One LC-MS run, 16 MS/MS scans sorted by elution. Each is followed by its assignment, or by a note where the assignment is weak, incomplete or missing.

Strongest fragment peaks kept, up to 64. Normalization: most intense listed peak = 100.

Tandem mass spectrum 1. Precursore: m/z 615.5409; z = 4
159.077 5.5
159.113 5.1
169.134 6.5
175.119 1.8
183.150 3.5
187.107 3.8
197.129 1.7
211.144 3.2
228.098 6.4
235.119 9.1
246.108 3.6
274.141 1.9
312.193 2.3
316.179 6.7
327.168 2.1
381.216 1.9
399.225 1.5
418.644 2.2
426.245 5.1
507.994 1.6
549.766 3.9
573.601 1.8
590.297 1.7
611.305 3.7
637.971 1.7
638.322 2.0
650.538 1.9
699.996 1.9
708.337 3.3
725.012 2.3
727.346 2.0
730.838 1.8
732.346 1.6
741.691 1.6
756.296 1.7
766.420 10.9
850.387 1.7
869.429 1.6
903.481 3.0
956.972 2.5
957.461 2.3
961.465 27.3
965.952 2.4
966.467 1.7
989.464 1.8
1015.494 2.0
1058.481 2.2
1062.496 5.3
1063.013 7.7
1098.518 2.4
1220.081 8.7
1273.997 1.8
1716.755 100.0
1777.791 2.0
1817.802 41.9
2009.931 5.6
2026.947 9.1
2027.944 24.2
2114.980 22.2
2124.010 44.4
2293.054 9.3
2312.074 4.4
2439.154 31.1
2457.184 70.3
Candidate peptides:
- SASVSPLTPC(+57.02)SHHHPHQHSAER [confident, 99%]
Cleavages seen: 11 of 21 | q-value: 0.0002 | Precursor neutral mass: 2458.134 Da
Annotated peaks: 1716.755 y14; 1817.802 y15; 961.465 y8; 2027.944 y17; 2114.980 y18; 235.119 int(HP); 228.098 b3-H2O; 2009.931 y17-H2O; 159.077 b2; 159.113 int(SV-CO); 549.766 y9^2+; 187.107 int(SV); 246.108 b3; 183.150 int(PL-CO); 211.144 int(PL); 1098.518 y9; 965.952 y16^2+; 312.193 int(PLT); 327.168 b4-H2O; 727.346 y6; 274.141 int(SVS); 175.119 y1; 756.296 int(PC(+57.02)SHHH); 399.225 int(SPLT)

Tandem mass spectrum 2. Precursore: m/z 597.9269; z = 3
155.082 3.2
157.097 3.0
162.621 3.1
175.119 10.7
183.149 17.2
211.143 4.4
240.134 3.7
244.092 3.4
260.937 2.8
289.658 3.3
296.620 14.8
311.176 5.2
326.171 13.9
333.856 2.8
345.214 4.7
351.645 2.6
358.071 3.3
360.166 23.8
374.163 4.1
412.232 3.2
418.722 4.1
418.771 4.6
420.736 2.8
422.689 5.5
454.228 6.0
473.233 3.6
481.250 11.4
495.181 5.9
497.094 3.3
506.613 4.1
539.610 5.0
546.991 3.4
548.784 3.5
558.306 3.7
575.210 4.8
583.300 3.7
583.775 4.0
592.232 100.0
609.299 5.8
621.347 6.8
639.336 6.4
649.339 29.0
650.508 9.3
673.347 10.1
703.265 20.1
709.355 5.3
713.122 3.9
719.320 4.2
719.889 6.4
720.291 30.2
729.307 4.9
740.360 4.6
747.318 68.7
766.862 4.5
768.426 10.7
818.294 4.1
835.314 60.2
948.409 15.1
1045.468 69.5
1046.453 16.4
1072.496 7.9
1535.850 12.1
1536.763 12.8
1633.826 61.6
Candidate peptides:
- SPARS(+79.97)PAPLDQPC(+57.02)C(+57.02)R [likely, 80%]
- S(+79.97)PARSPAPLDQPC(+57.02)C(+57.02)R [unlikely, 15%]
These differ only in where the modification sits.
Precursor neutral mass: 1790.759 Da
Annotated peaks, taking the likeliest candidate: 592.232 y4; 747.318 b7; 835.314 y6; 720.291 y5; 649.339 b7-H3PO4; 703.265 y5-NH3; 183.149 int(PL-CO); 948.409 y7; 296.620 y4^2+; 326.171 int(PLD); 481.250 b5-H3PO4; 175.119 y1; 454.228 int(PLDQ); 495.181 y3; 422.689 b8^2+; 729.307 b13^2+; 575.210 y4-NH3; 211.143 int(PL); 719.320 a7; 374.163 b7^2+; 818.294 y6-NH3; 244.092 int(DQ); 289.658 b6-H3PO4^2+; 412.232 b4; 157.097 a2

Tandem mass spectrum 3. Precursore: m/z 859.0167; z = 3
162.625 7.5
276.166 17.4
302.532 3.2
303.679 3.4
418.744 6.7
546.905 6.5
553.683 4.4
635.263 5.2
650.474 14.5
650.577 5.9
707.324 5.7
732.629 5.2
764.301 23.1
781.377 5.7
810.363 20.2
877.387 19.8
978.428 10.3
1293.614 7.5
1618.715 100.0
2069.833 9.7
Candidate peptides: no confident match
Precursor neutral mass: 2574.028 Da

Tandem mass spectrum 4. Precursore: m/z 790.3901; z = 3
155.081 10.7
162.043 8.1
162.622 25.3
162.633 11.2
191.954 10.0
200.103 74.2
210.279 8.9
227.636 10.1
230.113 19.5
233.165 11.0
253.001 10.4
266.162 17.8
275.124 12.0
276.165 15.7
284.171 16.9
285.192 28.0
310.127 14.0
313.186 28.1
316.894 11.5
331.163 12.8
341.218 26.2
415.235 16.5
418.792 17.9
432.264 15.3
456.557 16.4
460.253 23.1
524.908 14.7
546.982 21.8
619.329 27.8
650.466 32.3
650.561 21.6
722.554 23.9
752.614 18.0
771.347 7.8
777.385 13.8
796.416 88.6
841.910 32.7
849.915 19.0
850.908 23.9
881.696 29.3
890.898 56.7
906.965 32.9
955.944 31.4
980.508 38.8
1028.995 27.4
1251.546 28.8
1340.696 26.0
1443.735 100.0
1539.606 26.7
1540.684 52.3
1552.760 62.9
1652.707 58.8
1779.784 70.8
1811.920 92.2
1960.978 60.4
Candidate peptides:
- GAALFLQQGSSAQGPRT(+79.97)PTHHK [likely, 70%]
- GAALFLQQGSS(+79.97)AQGPRTPTHHK [unlikely, 10%]
- GAALFLQQGS(+79.97)SAQGPRTPTHHK [unlikely, 5%]
These differ only in where the modification sits.
Precursor neutral mass: 2368.148 Da
Annotated peaks, taking the likeliest candidate: 1811.920 y17-H3PO4; 200.103 b3; 1779.784 y16-NH3; 1540.684 y14; 313.186 b4; 285.192 a4; 619.329 y5; 1028.995 y18^2+; 460.253 b5; 849.915 y16-H3PO4^2+; 266.162 y2-H2O; 284.171 y2

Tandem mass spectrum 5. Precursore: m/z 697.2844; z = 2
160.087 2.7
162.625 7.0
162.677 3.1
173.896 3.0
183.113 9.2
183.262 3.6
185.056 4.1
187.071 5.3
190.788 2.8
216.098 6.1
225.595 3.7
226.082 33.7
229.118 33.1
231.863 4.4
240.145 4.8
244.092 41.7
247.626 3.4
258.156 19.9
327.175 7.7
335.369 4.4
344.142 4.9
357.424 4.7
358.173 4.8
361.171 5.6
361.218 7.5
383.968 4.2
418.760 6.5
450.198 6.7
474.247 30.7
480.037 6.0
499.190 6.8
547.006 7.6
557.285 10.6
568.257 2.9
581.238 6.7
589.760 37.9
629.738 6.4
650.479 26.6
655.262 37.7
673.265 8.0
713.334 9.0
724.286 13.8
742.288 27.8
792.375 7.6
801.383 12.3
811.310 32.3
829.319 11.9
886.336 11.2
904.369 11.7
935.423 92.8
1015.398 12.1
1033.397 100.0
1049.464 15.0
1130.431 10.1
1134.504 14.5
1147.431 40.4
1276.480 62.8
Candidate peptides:
- RTS(+79.97)FTSSGENEV [probable, 85%]
- RT(+79.97)SFTSSGENEV [unlikely, 10%]
These differ only in where the modification sits.
Cleavages seen: 5 of 11 | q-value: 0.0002 | From protein: Actin-associated protein FAM107A (si:ch211-236d3.4, A0A6P6MP09) | Precursor neutral mass: 1392.554 Da
Annotated peaks, taking the likeliest candidate: 1033.397 b9; 935.423 b9-H3PO4; 1276.480 b11; 244.092 int(EN); 1147.431 b10; 589.760 b11-H3PO4^2+; 655.262 b5-H2O; 226.082 int(EN-H2O); 229.118 y2-H2O; 474.247 b4-H3PO4; 742.288 b6-H2O; 258.156 b2; 1049.464 b10-H3PO4; 829.319 b7-H2O; 886.336 b8-H2O; 673.265 b5; 327.175 b3-H3PO4; 629.738 b11-H2O^2+; 216.098 int(EN-CO); 361.171 y3; 187.071 int(GE); 344.142 y3-NH3; 240.145 b2-H2O

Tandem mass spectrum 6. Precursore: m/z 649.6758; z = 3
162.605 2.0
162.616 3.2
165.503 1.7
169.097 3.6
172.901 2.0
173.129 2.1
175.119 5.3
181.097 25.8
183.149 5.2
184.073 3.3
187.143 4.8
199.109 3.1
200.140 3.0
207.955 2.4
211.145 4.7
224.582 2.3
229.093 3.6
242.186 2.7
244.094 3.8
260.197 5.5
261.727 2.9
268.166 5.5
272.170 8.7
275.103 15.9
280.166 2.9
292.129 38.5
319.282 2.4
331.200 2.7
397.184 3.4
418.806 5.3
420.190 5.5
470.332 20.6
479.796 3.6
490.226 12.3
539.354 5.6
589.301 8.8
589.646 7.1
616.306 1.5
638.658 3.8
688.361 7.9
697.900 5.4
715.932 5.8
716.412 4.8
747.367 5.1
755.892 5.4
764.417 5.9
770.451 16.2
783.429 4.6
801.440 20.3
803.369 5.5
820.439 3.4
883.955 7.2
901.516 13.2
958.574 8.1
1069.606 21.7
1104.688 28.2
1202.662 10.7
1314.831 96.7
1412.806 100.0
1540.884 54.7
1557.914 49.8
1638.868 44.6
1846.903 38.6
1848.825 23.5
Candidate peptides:
- YQQDPLPSRPKS(+79.97)PLLK [probable, 95%]
- YQQDPLPS(+79.97)RPKSPLLK [unlikely, 5%]
These differ only in where the modification sits.
Cleavages seen: 7 of 15 | Precursor neutral mass: 1946.006 Da
Annotated peaks, taking the likeliest candidate: 1412.806 y12; 1314.831 y12-H3PO4; 1557.914 y14-H3PO4; 1638.868 y14-NH3; 292.129 b2; 1104.688 y10-H3PO4; 470.332 y4; 275.103 b2-NH3; 1202.662 y10; 883.955 y15-NH3^2+; 764.417 y13^2+; 539.354 y5-H3PO4; 420.190 b3; 260.197 y2; 697.900 y12-H2O^2+; 183.149 int(PL-CO); 187.143 y3^2+; 211.145 int(PL); 244.094 int(QD); 242.186 y2-H2O

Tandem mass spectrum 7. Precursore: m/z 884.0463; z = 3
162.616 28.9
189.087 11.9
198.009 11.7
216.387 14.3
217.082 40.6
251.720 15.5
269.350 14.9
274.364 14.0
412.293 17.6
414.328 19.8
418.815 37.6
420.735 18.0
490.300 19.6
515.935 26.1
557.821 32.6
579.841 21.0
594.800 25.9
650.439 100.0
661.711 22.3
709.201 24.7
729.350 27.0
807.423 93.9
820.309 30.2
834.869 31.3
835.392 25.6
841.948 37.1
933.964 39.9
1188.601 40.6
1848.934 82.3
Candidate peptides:
- SETS(+79.97)SNPSS(+79.97)PEIC(+57.02)PNKERPFVK [unlikely, 35%]
- SETSS(+79.97)NPSS(+79.97)PEIC(+57.02)PNKERPFVK [unlikely, 25%]
- SET(+79.97)SSNPSS(+79.97)PEIC(+57.02)PNKERPFVK [unlikely, 20%]
These differ only in where the modification sits.
Precursor neutral mass: 2649.117 Da
Annotated peaks, taking the likeliest candidate: 807.423 y13^2+; 217.082 b2; 933.964 y16-H3PO4^2+; 841.948 y14-H3PO4^2+; 557.821 y9^2+; 490.300 y4; 189.087 a2

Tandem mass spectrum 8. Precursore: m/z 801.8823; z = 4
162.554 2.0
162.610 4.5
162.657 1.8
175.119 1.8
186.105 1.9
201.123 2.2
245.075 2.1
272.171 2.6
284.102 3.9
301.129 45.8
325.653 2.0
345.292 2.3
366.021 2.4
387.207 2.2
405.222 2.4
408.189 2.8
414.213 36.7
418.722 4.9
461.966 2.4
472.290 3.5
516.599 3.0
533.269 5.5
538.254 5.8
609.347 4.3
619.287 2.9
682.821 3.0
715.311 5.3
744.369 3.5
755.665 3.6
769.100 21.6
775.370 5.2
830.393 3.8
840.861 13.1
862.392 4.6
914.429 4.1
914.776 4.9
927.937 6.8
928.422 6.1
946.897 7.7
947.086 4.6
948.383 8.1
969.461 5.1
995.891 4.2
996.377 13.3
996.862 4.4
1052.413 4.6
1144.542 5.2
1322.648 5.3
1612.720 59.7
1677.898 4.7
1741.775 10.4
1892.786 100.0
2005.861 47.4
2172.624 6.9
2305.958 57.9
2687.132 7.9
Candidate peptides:
- LSPS(+79.97)PPHAEQLLIEPENNM(+15.99)QHHHSLPR [likely, 80%]
- LS(+79.97)PSPPHAEQLLIEPENNM(+15.99)QHHHSLPR [unlikely, 10%]
These differ only in where the modification sits.
From protein: Hepatocyte cell adhesion molecule-like isoform X1 (LOC113058431, A0A6P6LBX3) | Precursor neutral mass: 3203.500 Da
Annotated peaks, taking the likeliest candidate: 1612.720 y13; 1741.775 y14; 927.937 y15^2+; 538.254 y13^3+; 1322.648 y11-CH4SO; 862.392 y14-H2O^2+; 609.347 y5; 472.290 y4; 619.287 b11^2+; 272.171 y2; 201.123 b2; 175.119 y1

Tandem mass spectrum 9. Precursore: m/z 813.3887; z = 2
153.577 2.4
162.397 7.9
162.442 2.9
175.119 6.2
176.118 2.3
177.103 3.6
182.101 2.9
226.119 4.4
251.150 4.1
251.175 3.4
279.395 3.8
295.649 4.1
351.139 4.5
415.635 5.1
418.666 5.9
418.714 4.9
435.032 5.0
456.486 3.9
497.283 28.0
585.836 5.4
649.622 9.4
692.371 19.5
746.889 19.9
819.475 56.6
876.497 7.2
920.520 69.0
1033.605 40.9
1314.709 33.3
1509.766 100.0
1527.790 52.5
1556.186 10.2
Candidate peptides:
- GSS(+79.97)GSHLTPSAILYR [probable, 85%]
- GSSGS(+79.97)HLTPSAILYR [unlikely, 10%]
These differ only in where the modification sits.
Cleavages seen: 6 of 14 | Precursor neutral mass: 1624.763 Da
Annotated peaks, taking the likeliest candidate: 920.520 y8; 819.475 y7; 1033.605 y9; 1314.709 y12; 692.371 y13-H3PO4^2+; 175.119 y1; 585.836 y10^2+; 251.150 int(HL)

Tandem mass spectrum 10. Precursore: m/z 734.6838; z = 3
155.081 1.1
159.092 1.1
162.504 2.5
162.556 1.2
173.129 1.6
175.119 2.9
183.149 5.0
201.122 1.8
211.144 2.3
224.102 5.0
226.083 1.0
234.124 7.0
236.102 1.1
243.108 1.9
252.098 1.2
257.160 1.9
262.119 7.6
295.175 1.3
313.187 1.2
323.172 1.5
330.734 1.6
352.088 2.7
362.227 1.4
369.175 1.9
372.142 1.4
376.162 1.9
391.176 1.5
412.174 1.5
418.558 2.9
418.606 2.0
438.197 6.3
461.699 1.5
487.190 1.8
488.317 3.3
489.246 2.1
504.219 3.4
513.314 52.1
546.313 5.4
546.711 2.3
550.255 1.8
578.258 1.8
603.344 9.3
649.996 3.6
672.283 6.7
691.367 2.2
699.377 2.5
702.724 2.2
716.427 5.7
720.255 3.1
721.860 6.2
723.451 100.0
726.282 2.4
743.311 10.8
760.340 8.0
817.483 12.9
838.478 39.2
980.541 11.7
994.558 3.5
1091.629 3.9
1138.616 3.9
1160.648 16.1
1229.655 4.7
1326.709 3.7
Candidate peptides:
- NFNQGQAPSS(+79.97)PGVDPIPLQR [probable, 85%]
- NFNQGQAPS(+79.97)SPGVDPIPLQR [unlikely, 10%]
These differ only in where the modification sits.
Cleavages seen: 10 of 19 | Precursor neutral mass: 2201.030 Da
Annotated peaks, taking the likeliest candidate: 723.451 y6; 513.314 y4; 838.478 y7; 1160.648 y11-H3PO4; 743.311 b7-NH3; 760.340 b7; 262.119 b2; 234.124 a2; 721.860 y13^2+; 546.313 y10^2+; 183.149 int(PI-CO); 1091.629 y10; 994.558 y9; 504.219 b4; 175.119 y1; 352.088 int(PSS(+79.97)); 211.144 int(PI); 376.162 b3; 369.175 int(PGVD); 257.160 y4^2+; 243.108 int(NQ); 487.190 b4-NH3; 362.227 y6^2+; 155.081 int(PG)

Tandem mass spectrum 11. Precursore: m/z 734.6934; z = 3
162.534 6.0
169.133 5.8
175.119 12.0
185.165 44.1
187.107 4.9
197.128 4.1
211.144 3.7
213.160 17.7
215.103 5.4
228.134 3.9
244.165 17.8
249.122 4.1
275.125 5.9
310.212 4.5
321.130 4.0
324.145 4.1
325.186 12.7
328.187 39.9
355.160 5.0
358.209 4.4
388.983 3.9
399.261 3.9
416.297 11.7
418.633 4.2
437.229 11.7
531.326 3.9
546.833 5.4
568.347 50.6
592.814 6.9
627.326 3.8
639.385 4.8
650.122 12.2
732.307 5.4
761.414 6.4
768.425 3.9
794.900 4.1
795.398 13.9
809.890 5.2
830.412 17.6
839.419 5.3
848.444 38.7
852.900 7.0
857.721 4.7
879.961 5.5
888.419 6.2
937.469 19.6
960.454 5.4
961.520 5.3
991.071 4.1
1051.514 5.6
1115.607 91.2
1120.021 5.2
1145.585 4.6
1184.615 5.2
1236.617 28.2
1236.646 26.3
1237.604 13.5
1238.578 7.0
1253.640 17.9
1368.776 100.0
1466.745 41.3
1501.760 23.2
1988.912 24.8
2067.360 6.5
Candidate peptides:
- IVDVASFTSS(+79.97)PGLSTEDLKR [probable, 95%]
Cleavages seen: 11 of 19 | Precursor neutral mass: 2201.058 Da
Annotated peaks: 1115.607 y10; 185.165 a2; 328.187 b3; 848.444 y7; 213.160 b2; 175.119 y1; 416.297 y3; 852.900 y15^2+; 592.814 y11-H3PO4^2+; 761.414 y6; 888.419 y16^2+; 839.419 y16-H3PO4^2+; 961.520 y8; 1184.615 y11-H3PO4; 531.326 y4

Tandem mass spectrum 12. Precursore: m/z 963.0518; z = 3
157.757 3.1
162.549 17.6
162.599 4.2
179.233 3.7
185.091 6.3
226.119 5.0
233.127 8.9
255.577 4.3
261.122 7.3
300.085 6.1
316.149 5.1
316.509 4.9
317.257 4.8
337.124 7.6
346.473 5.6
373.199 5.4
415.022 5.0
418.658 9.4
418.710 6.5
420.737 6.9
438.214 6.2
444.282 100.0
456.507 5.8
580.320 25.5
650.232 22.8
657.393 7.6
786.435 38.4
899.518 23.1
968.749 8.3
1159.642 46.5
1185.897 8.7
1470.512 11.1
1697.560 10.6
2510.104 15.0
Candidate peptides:
- KQGS(+79.97)IDS(+79.97)DMEDSDC(+57.02)PYIENVPSIK [unlikely, 35%]
- KQGSIDS(+79.97)DMEDS(+79.97)DC(+57.02)PYIENVPSIK [unlikely, 30%]
- KQGS(+79.97)IDSDMEDS(+79.97)DC(+57.02)PYIENVPSIK [unlikely, 25%]
These differ only in where the modification sits.
From protein: Anion exchange protein (LOC113091266, A0A6P6NUI1) | Precursor neutral mass: 2886.134 Da
Annotated peaks, taking the likeliest candidate: 444.282 y4; 1159.642 y10; 786.435 y7; 580.320 y10^2+; 899.518 y8; 1470.512 b13-H3PO4; 233.127 int(PY-CO); 657.393 y6; 261.122 int(PY); 185.091 int(PS)

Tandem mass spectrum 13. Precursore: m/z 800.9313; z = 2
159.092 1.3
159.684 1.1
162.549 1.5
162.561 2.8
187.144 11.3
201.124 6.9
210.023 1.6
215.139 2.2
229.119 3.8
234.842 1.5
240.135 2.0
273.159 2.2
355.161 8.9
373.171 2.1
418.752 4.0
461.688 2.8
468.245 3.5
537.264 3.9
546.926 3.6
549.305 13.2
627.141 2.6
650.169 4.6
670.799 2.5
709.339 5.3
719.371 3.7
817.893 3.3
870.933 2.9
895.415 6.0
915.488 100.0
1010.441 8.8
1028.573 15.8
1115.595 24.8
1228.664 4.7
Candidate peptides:
- DLGSLSLPVSLSEQR [probable, 90%]
Cleavages seen: 6 of 14 | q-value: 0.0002 | From protein: Syntaxin-12 (LOC113119164, A0A6P6RFJ6) | Precursor neutral mass: 1599.848 Da
Annotated peaks: 915.488 y8; 1115.595 y10; 1028.573 y9; 549.305 y10-H2O^2+; 355.161 b4-H2O; 201.124 a2; 229.119 b2; 719.371 y6; 468.245 b5-H2O; 373.171 b4

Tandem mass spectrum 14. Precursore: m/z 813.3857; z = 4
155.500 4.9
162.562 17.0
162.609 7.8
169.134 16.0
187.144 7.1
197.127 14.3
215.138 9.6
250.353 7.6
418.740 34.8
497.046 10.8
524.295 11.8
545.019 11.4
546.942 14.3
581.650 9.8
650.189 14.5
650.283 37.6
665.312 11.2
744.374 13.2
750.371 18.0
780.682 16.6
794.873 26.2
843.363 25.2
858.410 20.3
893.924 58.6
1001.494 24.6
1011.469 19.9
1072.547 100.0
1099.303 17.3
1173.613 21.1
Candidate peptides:
- S(+79.97)QAQSLDMPVLTIASEYYTPHEMVGFKK [possible, 50%]
- SQAQS(+79.97)LDMPVLTIASEYYTPHEMVGFKK [unlikely, 10%]
These differ only in where the modification sits.
Precursor neutral mass: 3249.514 Da
Annotated peaks, taking the likeliest candidate: 1072.547 y9; 893.924 y15^2+; 843.363 b8-H3PO4; 1173.613 y10; 858.410 y14^2+; 750.371 y12^2+; 169.134 int(PV-CO); 197.127 int(PV); 215.138 int(LT); 187.144 int(LT-CO)

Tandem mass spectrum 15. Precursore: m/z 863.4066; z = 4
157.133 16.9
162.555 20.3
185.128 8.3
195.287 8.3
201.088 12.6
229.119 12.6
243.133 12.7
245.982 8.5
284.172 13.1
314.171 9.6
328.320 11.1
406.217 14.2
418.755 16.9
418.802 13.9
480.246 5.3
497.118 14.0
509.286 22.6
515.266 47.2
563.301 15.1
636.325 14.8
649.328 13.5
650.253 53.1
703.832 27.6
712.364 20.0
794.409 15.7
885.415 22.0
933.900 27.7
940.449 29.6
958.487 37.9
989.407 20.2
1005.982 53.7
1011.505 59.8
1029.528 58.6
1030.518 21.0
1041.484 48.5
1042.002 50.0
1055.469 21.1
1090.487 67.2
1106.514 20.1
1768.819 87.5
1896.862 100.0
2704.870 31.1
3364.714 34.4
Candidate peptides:
- QTLQSATVEAIEAIETDEDGEAIRGFS(+79.97)PQHK [probable, 90%]
Cleavages seen: 7 of 30 | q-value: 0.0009 | From protein: Serine/threonine-protein phosphatase (LOC113038475, A0A6P6IVG8) | Precursor neutral mass: 3449.597 Da
Annotated peaks: 1768.819 y16-H3PO4; 1090.487 y19^2+; 1011.505 b10-H2O; 1029.528 b10; 1005.982 y18-H3PO4^2+; 1041.484 y19-H3PO4^2+; 958.487 b9; 933.900 y16^2+; 703.832 y12^2+; 509.286 y4; 989.407 y17-H2O^2+; 712.364 b7-H2O; 157.133 int(AI-CO); 284.172 y2; 243.133 int(IE); 201.088 int(EA); 229.119 int(VE); 314.171 int(EAI); 185.128 int(AI)

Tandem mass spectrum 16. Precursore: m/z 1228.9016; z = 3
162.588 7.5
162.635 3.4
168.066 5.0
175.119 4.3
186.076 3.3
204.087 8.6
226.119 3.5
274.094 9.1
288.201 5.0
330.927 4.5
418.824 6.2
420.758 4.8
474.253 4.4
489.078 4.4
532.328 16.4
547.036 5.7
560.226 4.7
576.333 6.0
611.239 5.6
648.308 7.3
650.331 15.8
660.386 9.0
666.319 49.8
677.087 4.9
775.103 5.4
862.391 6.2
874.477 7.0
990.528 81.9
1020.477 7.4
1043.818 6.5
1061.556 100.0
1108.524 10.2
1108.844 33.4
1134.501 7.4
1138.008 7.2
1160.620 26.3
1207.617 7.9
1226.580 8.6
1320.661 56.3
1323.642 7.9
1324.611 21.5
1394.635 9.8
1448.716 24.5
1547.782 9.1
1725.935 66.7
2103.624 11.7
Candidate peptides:
- LHGTGAEPGTGTIS(+79.97)PSESSQYVQC(+57.02)VAGC(+57.02)LQLMLR [possible, 60%]
- LHGTGAEPGTGTISPS(+79.97)ESSQYVQC(+57.02)VAGC(+57.02)LQLMLR [unlikely, 5%]
- LHGTGAEPGTGT(+79.97)ISPSESSQYVQC(+57.02)VAGC(+57.02)LQLMLR [unlikely, 5%]
- LHGTGAEPGTGTISPSESS(+79.97)QYVQC(+57.02)VAGC(+57.02)LQLMLR [unlikely, 5%]
These differ only in where the modification sits.
Precursor neutral mass: 3683.683 Da
Annotated peaks, taking the likeliest candidate: 1061.556 y9; 990.528 y8; 1320.661 y11; 666.319 b7; 1160.620 y10; 1448.716 y12; 532.328 y4; 1547.782 y13; 660.386 y5; 1020.477 b21-H3PO4^2+; 648.308 b7-H2O; 288.201 y2; 175.119 y1

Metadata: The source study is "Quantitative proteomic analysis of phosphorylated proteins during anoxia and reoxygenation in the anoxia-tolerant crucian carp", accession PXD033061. This one is from Carassius carassius. Sample conditions: material: brain; extract: phosphopeptides (TiO2 enrichment). The sample was digested using trypsin. What were the spectra measured on? Q Exactive.